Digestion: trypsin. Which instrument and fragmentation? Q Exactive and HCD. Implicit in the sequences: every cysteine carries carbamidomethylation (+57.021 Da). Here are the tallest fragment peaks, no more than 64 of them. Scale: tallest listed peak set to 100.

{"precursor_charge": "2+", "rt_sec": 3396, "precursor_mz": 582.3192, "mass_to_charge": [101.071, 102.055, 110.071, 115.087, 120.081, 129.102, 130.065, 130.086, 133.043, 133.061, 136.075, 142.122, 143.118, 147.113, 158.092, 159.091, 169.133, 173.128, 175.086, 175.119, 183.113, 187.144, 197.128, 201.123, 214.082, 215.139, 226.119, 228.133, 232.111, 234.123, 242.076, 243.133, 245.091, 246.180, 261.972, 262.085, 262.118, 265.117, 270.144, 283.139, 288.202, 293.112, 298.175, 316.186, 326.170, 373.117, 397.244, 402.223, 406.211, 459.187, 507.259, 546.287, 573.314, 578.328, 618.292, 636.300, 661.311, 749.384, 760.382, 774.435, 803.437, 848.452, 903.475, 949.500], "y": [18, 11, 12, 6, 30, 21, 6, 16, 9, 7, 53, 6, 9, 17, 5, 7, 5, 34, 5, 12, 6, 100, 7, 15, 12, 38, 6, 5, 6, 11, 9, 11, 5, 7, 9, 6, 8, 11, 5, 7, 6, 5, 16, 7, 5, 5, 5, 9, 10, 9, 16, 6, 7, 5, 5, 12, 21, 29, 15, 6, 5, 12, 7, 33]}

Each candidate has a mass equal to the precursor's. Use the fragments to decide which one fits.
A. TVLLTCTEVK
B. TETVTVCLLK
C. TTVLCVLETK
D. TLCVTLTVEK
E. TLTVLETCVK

It's E: TLTVLETCVK. Number of matched b and y ions: 4 for A, 1 for B, 2 for C, 3 for D and 10 for E.

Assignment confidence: confident, 99%
Matched peaks:
ion	m/z
imm. E	102.055
y1-18	129.102
y1-17	130.086
imm. C(cam)	133.043
y1	147.113
internal TV-28	173.128
internal TV-18	183.113
a2	187.144
b2-18	197.128
internal TV	201.123
b2	215.139
internal LE	243.133
y2	246.180
internal TC	262.085
b3-18	298.175
b3	316.186
b4-18	397.244
y3	406.211
y4	507.259
p-18^2+	573.314
y5-18	618.292
y5	636.300
y6	749.384
y7	848.452
y8	949.500